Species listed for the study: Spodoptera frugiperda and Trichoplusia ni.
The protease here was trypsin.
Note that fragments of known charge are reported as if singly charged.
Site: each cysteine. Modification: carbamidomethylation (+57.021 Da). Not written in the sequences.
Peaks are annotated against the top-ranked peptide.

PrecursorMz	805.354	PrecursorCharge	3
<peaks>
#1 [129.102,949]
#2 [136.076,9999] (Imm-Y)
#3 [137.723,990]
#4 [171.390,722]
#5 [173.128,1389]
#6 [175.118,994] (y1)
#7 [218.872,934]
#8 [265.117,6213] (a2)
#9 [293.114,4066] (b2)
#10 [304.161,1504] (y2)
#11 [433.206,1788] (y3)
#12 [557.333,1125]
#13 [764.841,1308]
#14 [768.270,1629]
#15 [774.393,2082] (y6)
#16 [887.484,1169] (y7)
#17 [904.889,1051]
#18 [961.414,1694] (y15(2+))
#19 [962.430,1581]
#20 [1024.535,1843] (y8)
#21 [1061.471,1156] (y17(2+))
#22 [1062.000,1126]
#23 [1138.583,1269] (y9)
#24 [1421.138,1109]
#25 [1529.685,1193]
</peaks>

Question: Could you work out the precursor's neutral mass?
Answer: 2413.040 Da. Working: subtract the proton mass 1.00728 from the m/z, then multiply by 3.

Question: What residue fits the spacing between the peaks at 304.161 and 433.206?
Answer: The difference is 129.045, which corresponds to glutamate (E), residue mass 129.043.

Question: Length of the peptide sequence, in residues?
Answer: A total of 19 residues.

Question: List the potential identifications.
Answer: YESLDYDTCENHLLLDEER [firm]

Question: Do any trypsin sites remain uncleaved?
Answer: Count: 0.